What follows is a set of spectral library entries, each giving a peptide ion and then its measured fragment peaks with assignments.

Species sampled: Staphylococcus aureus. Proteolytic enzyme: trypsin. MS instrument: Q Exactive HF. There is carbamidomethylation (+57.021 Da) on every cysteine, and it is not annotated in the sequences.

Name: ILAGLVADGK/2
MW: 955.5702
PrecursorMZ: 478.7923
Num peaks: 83
69.071 3
70.066 5
72.081 34 V immonium
74.061 2
84.045 2
84.081 5 K-NH3 immonium
86.097 100 L/I immonium
101.071 2 int(AG-CO)
101.108 1 K immonium
110.072 3
120.081 8
128.107 8
129.066 2 int(AG)
129.102 10 y1-H2O
130.086 3 y1-NH3
136.076 2
138.091 2
143.118 1 int(GL-CO)
147.113 7 y1
155.118 1
156.077 2
157.134 8 int(LA-CO)
166.086 4
171.113 3 int(GL)
173.129 15
175.119 2
183.113 8
183.149 4
185.129 6 int(LA)
185.165 6 int(LV-CO)
186.124 2 y2-H2O
197.129 2
199.181 36 a2
201.123 11
204.134 15 y2
211.144 6
213.160 3 int(LV)
214.154 1
216.134 1
223.108 2
227.175 12 b2
234.145 3
242.150 16 int(LAG)
251.139 2
258.145 2
268.166 1
270.181 3 int(GLV)
273.169 1
276.155 2
282.181 7
286.140 2 int(VAD)
288.203 1
294.181 2
301.151 2 y3-H2O
311.171 1
312.191 5
313.187 2
313.223 4
317.183 1
319.161 11 y3
327.239 2 a4
335.192 9
341.218 4 int(AGLV)
355.234 2 b4
372.188 2 y4-H2O
381.214 1
384.261 1
390.198 13 y4
399.223 2 int(LVAD)
412.255 1
417.241 1
432.246 1
448.276 2
471.255 1 y5-H2O
489.267 7 y5
527.319 3
532.273 1
545.329 20
658.413 3
659.370 4 y7
730.409 8 y8
757.482 1
843.493 1 y9
Estimated probability: 99%

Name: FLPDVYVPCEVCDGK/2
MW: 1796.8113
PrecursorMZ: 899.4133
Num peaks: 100
129.102 15 y1-H2O
130.086 8 y1-NH3
136.076 30 Y immonium
147.113 16 y1
150.058 3
159.092 3
167.082 3
169.134 9
175.119 5
183.149 3
185.092 11
187.072 3
197.128 3
199.180 3
201.124 30
204.134 7 y2
207.113 14
211.144 4
213.087 65
215.139 3
217.137 11
228.134 3
229.118 26
230.112 3
231.061 5
233.165 18 a2
235.108 10
235.144 6
245.132 14
248.160 3
258.091 8
261.160 6 b2
263.103 5
263.139 9
267.149 5
276.171 3
279.134 8
284.161 9
294.181 25
296.124 3
303.170 6
303.202 4
303.547 3
312.156 64 int(PDV)
319.162 4 y3
326.170 3 int(LPD)
331.165 6
344.145 11
350.134 3
358.216 3 b3
376.151 3
378.130 10
387.133 20 int(PCE)
389.149 4 int(CEV)
410.171 3
411.225 4
429.213 5
441.250 16
446.191 4
447.224 20
457.210 3
458.207 5
459.172 30
459.226 3
461.181 4 y4-H2O
475.219 28 int(PDVY)
479.192 26 y4
486.201 19 int(VPCE)
493.157 8
523.288 5
525.268 3
544.314 3
546.293 10
556.276 10
561.220 6
574.288 6 int(PDVYV)
578.257 18 y5
606.241 6
618.245 3
646.232 5 int(PCEVC)
651.311 3
671.305 7
672.331 3
689.294 3 y6-H2O
707.305 7 y6
761.260 17 int(PCEVCD)
784.384 4
820.407 3
836.297 3
860.330 3
867.333 7 y7
873.380 3
911.426 9
946.378 8 y8-H2O
964.387 100 y8
1063.456 15 y9
1226.518 8 y10
1285.647 3
1326.570 3
1449.640 3
Estimated probability: 99%

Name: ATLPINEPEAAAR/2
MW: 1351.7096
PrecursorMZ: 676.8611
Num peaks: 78
102.056 1 E immonium
110.072 3
112.087 3 R-NH3 immonium
113.071 1
115.087 3
116.071 4
120.081 30
129.102 2
130.086 1
130.098 2
136.076 2
147.113 3
156.113 4
157.109 2 y1-H2O
158.093 11 y1-NH3
165.102 17
169.098 2
169.107 2
171.113 1
173.092 1 b2
175.119 62 y1
183.149 6
197.129 1
199.181 13
211.144 2
214.156 1
224.140 1
227.176 13
228.171 1
234.124 1
242.081 1
242.150 3
243.134 1
248.140 2
253.166 1
259.108 10
260.197 2
271.177 19
276.134 100
286.103 3
288.203 7
304.114 3
305.161 5
310.213 1
325.187 1
331.140 1
338.208 1
344.197 2
354.180 1
355.234 2
359.266 1
361.224 1
366.251 1
371.209 2
372.192 4 y7++
384.260 25
388.231 1 y4
389.219 50
401.287 6
417.199 1
418.244 1
457.281 2
474.307 3
494.308 2
502.302 3
512.319 3
529.347 2
585.361 2
614.325 7 y6
634.390 2
641.377 4
642.361 7
658.402 3
659.388 11
743.369 1 y7
857.412 5 y8
970.496 2 y9
1067.550 5 y10
Estimated probability: 99%

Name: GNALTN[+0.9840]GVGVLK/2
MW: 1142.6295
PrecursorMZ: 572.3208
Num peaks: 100
84.045 10
84.081 8 K-NH3 immonium
86.097 29 L/I immonium
102.055 21
104.053 8
110.072 7
120.081 59
127.050 10
129.102 22 y1-H2O
130.086 9 y1-NH3
131.082 10
136.076 6
138.091 6
141.066 10
143.118 3
147.113 16 y1
155.045 10 b2-NH3
156.102 10
157.097 6
157.133 5
158.092 7
159.076 9
171.076 3
171.113 2
172.072 55 b2
175.119 27
183.113 46
185.165 6
186.092 5
187.144 3
189.087 7
197.128 6
198.087 11
199.071 14
201.123 100
211.108 14
213.160 3
215.114 3 a3
215.139 7
217.082 13
218.150 7
225.098 2 b3-H2O
225.123 3
226.082 4 b3-NH3
229.118 22
231.098 5
233.128 9
243.109 35 b3
243.133 3
249.123 38
254.150 5
256.165 4
260.197 12 y2
261.123 7
270.108 9
271.176 8
277.118 22
282.145 10
288.119 5
288.203 43
293.113 3
311.171 11
326.171 5
329.146 3
329.181 5
330.130 3
330.165 3
344.181 4
347.192 4
351.166 10
368.679 3
369.177 6
382.208 4
390.166 7
400.219 5
412.182 5
416.286 8 y4
417.245 9
428.214 4
458.224 3
476.235 4
480.209 3
501.266 6
511.251 4
518.293 33
519.208 6
529.261 3
590.246 3
613.366 2
631.377 41
639.298 4
687.403 7 y7
736.350 10
742.409 5
760.419 18
788.451 11 y8
829.441 3
847.452 28
900.478 4
918.489 43
Estimated probability: 95%